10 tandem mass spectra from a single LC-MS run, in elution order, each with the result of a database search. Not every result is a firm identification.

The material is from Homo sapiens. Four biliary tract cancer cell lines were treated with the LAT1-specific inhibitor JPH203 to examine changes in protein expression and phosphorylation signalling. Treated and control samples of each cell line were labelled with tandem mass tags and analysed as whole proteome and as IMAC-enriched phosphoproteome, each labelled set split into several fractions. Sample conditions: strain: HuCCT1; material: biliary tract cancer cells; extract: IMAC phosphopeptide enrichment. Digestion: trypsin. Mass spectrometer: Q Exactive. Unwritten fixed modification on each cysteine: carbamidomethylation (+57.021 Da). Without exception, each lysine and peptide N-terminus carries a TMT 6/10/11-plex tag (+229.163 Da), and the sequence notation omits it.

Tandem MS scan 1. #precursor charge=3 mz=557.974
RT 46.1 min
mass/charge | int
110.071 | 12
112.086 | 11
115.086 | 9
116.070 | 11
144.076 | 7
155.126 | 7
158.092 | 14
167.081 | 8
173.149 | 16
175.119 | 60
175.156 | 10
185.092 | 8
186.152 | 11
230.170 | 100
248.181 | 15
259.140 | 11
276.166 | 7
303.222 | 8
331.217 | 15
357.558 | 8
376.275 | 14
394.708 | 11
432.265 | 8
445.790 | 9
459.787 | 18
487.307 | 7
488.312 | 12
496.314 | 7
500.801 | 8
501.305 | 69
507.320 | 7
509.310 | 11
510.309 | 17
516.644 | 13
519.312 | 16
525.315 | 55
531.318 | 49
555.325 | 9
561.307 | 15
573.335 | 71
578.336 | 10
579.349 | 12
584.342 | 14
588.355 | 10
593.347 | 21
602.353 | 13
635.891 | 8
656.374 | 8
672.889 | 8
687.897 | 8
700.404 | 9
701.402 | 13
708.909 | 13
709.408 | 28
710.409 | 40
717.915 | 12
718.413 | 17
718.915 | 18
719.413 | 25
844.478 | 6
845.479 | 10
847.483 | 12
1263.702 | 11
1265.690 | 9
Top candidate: TTEKT[+79.9663]PSLTR
Match probability: 0.99
Alternatives: none found
Taxon: Homo sapiens; Precursor neutral mass: 1670.900 Da; Order not shown by the fragments: P6-L8
Fragment ions: 112.086 is immonium R-NH3, 158.092 is y(1)-NH3+, 175.119 is y(1)+, 230.170 is tag ion, 259.140 is y(2)-NH3+, 276.166 is y(2)+, 303.222 is a(1)+, 331.217 is b(1)+, 432.265 is b(2)+, 459.787 is b(4)++, 501.305 is b(5)-H3PO4++, 507.320 is y(7)-H3PO4++, 525.315 is prec-H3PO4+++, 555.325 is y(5)-H2O+, 561.307 is b(3)+, 573.335 is y(5)+, 588.355 is int TEK, 593.347 is b(7)-H3PO4++, 656.374 is y(6)-H3PO4+

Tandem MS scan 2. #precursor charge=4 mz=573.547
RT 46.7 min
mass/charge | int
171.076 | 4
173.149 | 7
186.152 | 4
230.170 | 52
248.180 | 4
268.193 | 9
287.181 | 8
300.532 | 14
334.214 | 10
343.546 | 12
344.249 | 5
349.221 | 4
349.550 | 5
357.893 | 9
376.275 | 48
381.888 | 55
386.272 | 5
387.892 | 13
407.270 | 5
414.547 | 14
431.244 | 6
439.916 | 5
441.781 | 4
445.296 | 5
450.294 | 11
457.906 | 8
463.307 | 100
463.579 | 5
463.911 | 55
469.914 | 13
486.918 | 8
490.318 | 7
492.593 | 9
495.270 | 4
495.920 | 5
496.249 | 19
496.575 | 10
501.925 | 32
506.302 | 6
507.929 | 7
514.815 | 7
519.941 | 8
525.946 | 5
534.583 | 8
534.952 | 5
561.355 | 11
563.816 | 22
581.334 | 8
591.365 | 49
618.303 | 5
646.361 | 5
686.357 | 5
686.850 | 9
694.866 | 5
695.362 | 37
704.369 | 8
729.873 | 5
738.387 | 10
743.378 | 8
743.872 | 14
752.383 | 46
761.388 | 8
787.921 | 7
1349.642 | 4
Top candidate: RSKS[+79.9663]EDMDNVQSK
Match probability: 0.55
Alternatives: RS[+79.9663]KSEDMDNVQSK (prob. 0.45)
The peaks do not settle the modification site.
Taxon: Homo sapiens; Precursor neutral mass: 2290.159 Da
Fragment ions (top candidate): 230.170 is tag ion, 287.181 is y(3)-H2O++, 376.275 is y(1)+, 386.272 is b(1)+, 407.270 is b(3)-NH3++, 414.547 is b(6)+++, 445.296 is y(2)-H2O+, 450.294 is b(4)-H3PO4++, 463.307 is y(2)+, 496.575 is b(8)+++, 514.815 is b(5)-H3PO4++, 534.583 is b(9)+++, 591.365 is y(3)+, 695.362 is b(8)-H3PO4++, 752.383 is b(9)-H3PO4++

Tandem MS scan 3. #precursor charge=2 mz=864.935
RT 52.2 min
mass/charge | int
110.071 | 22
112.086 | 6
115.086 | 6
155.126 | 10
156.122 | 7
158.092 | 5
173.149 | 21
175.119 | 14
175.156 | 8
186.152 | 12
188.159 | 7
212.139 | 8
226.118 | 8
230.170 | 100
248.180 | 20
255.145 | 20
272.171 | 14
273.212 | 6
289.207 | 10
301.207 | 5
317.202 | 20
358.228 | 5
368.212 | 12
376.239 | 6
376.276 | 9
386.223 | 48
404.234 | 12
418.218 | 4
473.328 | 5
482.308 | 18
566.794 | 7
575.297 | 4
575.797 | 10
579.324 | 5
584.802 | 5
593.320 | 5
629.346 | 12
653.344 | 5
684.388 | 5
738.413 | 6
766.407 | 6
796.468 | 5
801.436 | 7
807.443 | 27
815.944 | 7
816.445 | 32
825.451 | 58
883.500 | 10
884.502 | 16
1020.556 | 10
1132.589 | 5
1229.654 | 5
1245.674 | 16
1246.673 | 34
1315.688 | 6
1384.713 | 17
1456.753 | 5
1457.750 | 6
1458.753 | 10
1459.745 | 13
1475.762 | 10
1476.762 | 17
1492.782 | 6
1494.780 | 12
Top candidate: SS[+79.9663]PQHSLSNPLPR
Match probability: 0.60
Alternatives: SSPQHS[+79.9663]LSNPLPR (prob. 0.35)
The peaks do not settle the modification site.
Taxon: Homo sapiens; Precursor neutral mass: 1727.855 Da
Fragment ions (top candidate): 110.071 is immonium H, 112.086 is immonium R-NH3, 158.092 is y(1)-NH3+, 175.119 is y(1)+, 230.170 is tag ion, 255.145 is y(2)-NH3+, 272.171 is y(2)+, 289.207 is a(1)+, 317.202 is b(1)+, 386.223 is b(2)-H3PO4+, 418.218 is b(6)-H3PO4++, 482.308 is y(4)+, 575.297 is b(9)-H3PO4++, 579.324 is y(5)-NH3+, 796.468 is y(7)+, 815.944 is prec-H3PO4++, 883.500 is y(8)+, 1020.556 is y(9)+, 1245.674 is y(11)+

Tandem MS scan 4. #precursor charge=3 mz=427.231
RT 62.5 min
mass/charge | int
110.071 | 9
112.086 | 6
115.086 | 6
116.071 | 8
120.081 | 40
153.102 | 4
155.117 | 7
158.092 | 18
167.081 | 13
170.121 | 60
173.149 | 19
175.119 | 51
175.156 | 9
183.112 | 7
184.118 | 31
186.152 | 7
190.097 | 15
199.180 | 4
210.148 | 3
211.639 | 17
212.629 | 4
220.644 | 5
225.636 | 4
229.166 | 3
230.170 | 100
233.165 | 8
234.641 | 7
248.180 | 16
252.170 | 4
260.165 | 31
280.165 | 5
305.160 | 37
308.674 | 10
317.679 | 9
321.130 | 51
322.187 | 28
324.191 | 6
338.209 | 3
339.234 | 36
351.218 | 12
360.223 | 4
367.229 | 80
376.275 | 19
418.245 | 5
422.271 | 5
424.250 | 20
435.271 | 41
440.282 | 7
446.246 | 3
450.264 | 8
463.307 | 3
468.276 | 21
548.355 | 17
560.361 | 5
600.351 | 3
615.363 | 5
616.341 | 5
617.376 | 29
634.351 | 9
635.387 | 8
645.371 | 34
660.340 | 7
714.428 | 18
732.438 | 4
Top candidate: HTPS[+79.9663]IIFR
Match probability: 0.90
Alternatives: HT[+79.9663]PSIIFR (prob. 0.10)
The peaks do not settle the modification site.
Taxon: Homo sapiens; Precursor neutral mass: 1278.671 Da; Order not shown by the fragments: P3-S4
Fragment ions (top candidate): 110.071 is immonium H, 112.086 is immonium R-NH3, 120.081 is immonium F, 158.092 is y(1)-NH3+, 175.119 is y(1)+, 184.118 is b(1)++, 225.636 is b(2)-H2O++, 230.170 is tag ion, 234.641 is b(2)++, 305.160 is y(2)-NH3+, 317.679 is b(4)-H3PO4++, 322.187 is y(2)+, 339.234 is a(1)+, 367.229 is b(1)+, 418.245 is y(3)-NH3+, 435.271 is y(3)+, 440.282 is a(2)+, 450.264 is b(2)-H2O+, 468.276 is b(2)+, 548.355 is y(4)+, 617.376 is y(5)-H3PO4+, 634.351 is b(4)-H3PO4+, 714.428 is y(6)-H3PO4+

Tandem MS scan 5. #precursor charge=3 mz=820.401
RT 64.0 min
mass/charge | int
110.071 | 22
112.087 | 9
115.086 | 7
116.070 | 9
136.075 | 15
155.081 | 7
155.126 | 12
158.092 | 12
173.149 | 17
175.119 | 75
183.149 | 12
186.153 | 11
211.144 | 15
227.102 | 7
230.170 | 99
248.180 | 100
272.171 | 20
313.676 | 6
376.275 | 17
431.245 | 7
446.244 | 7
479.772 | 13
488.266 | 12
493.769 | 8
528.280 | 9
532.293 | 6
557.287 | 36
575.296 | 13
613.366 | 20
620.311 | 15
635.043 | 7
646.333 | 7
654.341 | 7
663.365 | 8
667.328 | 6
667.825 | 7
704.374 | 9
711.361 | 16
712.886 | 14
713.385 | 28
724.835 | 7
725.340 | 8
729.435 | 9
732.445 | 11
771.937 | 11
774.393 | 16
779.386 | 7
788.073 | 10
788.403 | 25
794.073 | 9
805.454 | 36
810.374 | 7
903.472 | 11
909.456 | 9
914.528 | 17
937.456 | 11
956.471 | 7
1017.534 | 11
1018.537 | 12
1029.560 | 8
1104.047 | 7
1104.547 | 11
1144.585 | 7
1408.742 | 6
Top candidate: GGSGS[+79.9663]PGPEPPGRPDGPSLLYR
Match probability: 0.90
Alternatives: none found
Taxon: Homo sapiens; Precursor neutral mass: 2458.181 Da; Order not shown by the fragments: G1-S3, S5-E9, P10-R13, P14-D15, G16-Y21
Fragment ions: 112.087 is immonium R-NH3, 136.075 is immonium Y, 158.092 is y(1)-NH3+, 175.119 is y(1)+, 230.170 is tag ion, 431.245 is b(3)+, 488.266 is b(4)+, 557.287 is b(5)-H3PO4+, 620.311 is int PPGRPD, 654.341 is b(6)-H3PO4+, 704.374 is y(13)-NH3++, 711.361 is b(7)-H3PO4+, 712.886 is y(13)++, 805.454 is y(7)+, 937.456 is b(9)-H3PO4+, 1017.534 is y(9)+, 1018.537 is y(9)+ 13C

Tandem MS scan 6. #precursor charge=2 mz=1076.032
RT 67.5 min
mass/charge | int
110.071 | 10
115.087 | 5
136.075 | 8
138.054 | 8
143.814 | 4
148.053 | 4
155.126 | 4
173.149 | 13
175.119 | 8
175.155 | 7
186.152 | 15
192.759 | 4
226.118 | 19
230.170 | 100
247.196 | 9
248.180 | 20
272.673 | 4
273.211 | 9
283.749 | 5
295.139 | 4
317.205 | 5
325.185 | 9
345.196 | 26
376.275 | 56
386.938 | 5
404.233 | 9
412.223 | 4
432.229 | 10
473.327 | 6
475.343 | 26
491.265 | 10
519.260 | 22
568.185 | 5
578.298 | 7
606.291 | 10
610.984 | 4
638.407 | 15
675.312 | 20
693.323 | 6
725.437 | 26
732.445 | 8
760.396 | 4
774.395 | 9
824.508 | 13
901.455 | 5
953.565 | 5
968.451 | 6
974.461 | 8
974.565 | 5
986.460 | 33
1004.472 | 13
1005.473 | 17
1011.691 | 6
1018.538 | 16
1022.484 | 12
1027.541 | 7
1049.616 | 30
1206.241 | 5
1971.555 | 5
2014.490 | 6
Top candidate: DSSSSLT[+79.9663]DPQVSYVK
Match probability: 0.90
Alternatives: DSSSS[+79.9663]LTDPQVSYVK (prob. 0.05)
The peaks do not settle the modification site.
Taxon: Homo sapiens; Precursor neutral mass: 2150.049 Da; Order not shown by the fragments: L6-D8, P9-Q10
Fragment ions (top candidate): 136.075 is immonium Y, 226.118 is int PQ, 230.170 is tag ion, 317.205 is a(1)+, 325.185 is int PQV, 345.196 is b(1)+, 376.275 is y(1)+, 404.233 is a(2)+, 432.229 is b(2)+, 475.343 is y(2)+, 491.265 is a(3)+, 519.260 is b(3)+, 578.298 is a(4)+, 606.291 is b(4)+, 638.407 is y(3)+, 675.312 is b(5)-H2O+, 693.323 is b(5)+, 725.437 is y(4)+, 824.508 is y(5)+, 1004.472 is b(8)-H3PO4+, 1049.616 is y(7)+

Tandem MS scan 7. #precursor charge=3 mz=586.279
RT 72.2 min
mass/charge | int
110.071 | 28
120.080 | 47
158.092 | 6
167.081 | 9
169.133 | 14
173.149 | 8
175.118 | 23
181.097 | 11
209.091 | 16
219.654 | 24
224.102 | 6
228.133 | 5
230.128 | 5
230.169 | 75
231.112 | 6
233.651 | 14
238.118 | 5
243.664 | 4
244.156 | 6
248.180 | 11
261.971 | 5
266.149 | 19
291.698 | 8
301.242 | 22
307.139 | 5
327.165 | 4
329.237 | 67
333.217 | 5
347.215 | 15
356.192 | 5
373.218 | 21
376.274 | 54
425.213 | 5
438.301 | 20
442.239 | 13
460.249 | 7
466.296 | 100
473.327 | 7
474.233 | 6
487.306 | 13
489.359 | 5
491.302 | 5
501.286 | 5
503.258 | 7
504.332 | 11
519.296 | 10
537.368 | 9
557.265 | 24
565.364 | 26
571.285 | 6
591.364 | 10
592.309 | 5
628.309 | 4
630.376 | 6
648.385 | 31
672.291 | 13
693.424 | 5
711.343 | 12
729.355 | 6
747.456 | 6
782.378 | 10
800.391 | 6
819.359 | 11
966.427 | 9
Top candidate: VHVQFFDDS[+79.9663]PTR
Match probability: 0.99
Alternatives: none found
Taxon: Homo sapiens; Precursor neutral mass: 1755.815 Da; Order not shown by the fragments: F5-S9, P10-T11
Fragment ions: 110.071 is immonium H, 120.080 is immonium F, 158.092 is y(1)-NH3+, 175.118 is y(1)+, 228.133 is int VQ, 230.169 is tag ion, 233.651 is b(2)++, 301.242 is a(1)+, 329.237 is b(1)+, 347.215 is b(4)++, 356.192 is y(3)-NH3+, 373.218 is y(3)+, 438.301 is a(2)+, 442.239 is y(4)-H3PO4+, 466.296 is b(2)+, 537.368 is a(3)+, 557.265 is y(5)-H3PO4+, 565.364 is b(3)+, 672.291 is y(6)-H3PO4+, 693.424 is b(4)+, 819.359 is y(7)-H3PO4+, 966.427 is y(8)-H3PO4+

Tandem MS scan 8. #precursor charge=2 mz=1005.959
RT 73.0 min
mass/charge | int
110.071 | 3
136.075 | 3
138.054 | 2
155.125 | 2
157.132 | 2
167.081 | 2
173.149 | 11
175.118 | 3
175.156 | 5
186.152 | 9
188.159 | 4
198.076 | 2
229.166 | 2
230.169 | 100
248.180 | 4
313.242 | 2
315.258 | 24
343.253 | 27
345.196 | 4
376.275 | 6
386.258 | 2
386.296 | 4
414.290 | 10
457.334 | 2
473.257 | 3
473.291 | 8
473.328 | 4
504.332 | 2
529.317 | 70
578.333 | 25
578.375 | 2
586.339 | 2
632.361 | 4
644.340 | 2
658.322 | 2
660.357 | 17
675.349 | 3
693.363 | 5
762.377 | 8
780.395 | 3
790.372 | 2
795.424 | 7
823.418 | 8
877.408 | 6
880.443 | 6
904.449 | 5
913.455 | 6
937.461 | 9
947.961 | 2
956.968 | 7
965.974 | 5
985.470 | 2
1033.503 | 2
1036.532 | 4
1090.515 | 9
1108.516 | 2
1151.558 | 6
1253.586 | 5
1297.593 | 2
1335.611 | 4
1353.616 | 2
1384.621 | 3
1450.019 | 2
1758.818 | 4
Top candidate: LADMYGGVDS[+79.9663]DKDS
Match probability: 0.99
Alternatives: none found
Taxon: Homo sapiens; Precursor neutral mass: 2009.903 Da; Order not shown by the fragments: K12-S14
Fragment ions: 136.075 is immonium Y, 230.169 is tag ion, 315.258 is a(1)+, 343.253 is b(1)+, 386.296 is a(2)+, 414.290 is b(2)+, 473.291 is int DK, 529.317 is b(3)+, 578.333 is y(3)+, 632.361 is a(4)+, 660.357 is b(4)+, 675.349 is y(4)-H2O+, 693.363 is y(4)+, 762.377 is y(5)-H3PO4+, 795.424 is a(5)+, 823.418 is b(5)+, 877.408 is y(6)-H3PO4+, 880.443 is b(6)+, 904.449 is b(13)-H3PO4++, 937.461 is b(7)+, 956.968 is prec-H3PO4++, 1033.503 is y(8)-H3PO4+, 1036.532 is b(8)+, 1090.515 is y(9)-H3PO4+, 1151.558 is b(9)+, 1253.586 is y(10)-H3PO4+, 1335.611 is b(11)-H3PO4+, 1384.621 is y(11)-H3PO4+

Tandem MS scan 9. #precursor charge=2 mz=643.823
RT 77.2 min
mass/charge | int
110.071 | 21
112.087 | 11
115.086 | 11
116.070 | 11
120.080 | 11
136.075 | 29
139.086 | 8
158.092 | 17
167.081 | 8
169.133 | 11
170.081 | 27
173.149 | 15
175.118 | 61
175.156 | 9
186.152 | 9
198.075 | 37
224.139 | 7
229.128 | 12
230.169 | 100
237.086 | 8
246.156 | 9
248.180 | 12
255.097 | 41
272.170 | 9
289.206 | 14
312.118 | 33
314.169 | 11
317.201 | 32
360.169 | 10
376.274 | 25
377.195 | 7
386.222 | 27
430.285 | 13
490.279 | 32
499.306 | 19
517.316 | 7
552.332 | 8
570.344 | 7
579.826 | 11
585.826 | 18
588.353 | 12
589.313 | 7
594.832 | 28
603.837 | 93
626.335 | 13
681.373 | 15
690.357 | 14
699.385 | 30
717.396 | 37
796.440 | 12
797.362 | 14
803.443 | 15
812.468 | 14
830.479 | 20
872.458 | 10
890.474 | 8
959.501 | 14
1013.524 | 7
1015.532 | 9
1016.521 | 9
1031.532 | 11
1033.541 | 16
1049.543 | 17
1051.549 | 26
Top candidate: SS[+79.9663]LAELMAR
Match probability: 0.95
Alternatives: S[+79.9663]SLAELMAR (prob. 0.05)
The peaks do not settle the modification site.
Taxon: Homo sapiens; Precursor neutral mass: 1285.631 Da; Order not shown by the fragments: A4-E5
Fragment ions (top candidate): 112.087 is immonium R-NH3, 158.092 is y(1)-NH3+, 175.118 is y(1)+, 229.128 is y(2)-NH3+, 230.169 is tag ion, 246.156 is y(2)+, 289.206 is a(1)+, 314.169 is int LAE, 317.201 is b(1)+, 360.169 is y(3)-NH3+, 377.195 is y(3)+, 386.222 is b(2)-H3PO4+, 490.279 is y(4)+, 499.306 is b(3)-H3PO4+, 570.344 is b(4)-H3PO4+, 594.832 is prec-H3PO4++, 690.357 is y(6)+, 699.385 is b(5)-H3PO4+, 797.362 is b(5)+, 803.443 is y(7)+, 812.468 is b(6)-H3PO4+, 872.458 is y(8)-H3PO4+

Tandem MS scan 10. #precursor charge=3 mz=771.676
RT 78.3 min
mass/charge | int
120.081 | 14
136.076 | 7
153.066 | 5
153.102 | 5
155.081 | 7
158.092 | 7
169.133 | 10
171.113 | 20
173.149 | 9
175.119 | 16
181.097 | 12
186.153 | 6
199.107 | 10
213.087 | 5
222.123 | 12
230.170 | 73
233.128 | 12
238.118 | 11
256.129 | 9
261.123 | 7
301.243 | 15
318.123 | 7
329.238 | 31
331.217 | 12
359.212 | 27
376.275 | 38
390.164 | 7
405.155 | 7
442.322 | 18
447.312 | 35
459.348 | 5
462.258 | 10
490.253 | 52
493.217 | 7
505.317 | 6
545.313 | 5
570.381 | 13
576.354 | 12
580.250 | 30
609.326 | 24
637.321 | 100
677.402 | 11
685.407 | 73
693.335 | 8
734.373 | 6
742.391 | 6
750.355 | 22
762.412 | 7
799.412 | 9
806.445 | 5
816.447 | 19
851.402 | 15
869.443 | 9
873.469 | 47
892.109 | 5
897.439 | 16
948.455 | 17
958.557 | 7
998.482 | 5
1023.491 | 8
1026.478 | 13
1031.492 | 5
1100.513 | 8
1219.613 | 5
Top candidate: EMFPYEAST[+79.9663]PTGISASCR
Match probability: 0.85
Alternatives: EMFPYEAS[+79.9663]TPTGISASCR (prob. 0.10)
The peaks do not settle the modification site.
Taxon: Homo sapiens; Precursor neutral mass: 2312.006 Da; Order not shown by the fragments: A7-T9, A15-C17
Fragment ions (top candidate): 120.081 is immonium F, 136.076 is immonium Y, 158.092 is y(1)-NH3+, 171.113 is int GI, 175.119 is y(1)+, 181.097 is int PT-H2O, 199.107 is int PT, 230.170 is tag ion, 233.128 is int PY-CO, 238.118 is int PTG-H2O, 256.129 is int PTG, 261.123 is int PY, 318.123 is y(2)-NH3+, 331.217 is a(1)+, 359.212 is b(1)+, 390.164 is int PYE, 405.155 is y(3)-NH3+, 462.258 is a(2)+, 490.253 is b(2)+, 493.217 is y(4)+, 580.250 is y(5)+, 609.326 is a(3)+, 637.321 is b(3)+, 693.335 is y(6)+, 734.373 is b(4)+, 750.355 is y(7)+, 851.402 is y(8)+, 869.443 is a(5)+, 897.439 is b(5)+, 948.455 is y(9)+, 998.482 is a(6)+, 1026.478 is b(6)+, 1031.492 is y(10)-H3PO4+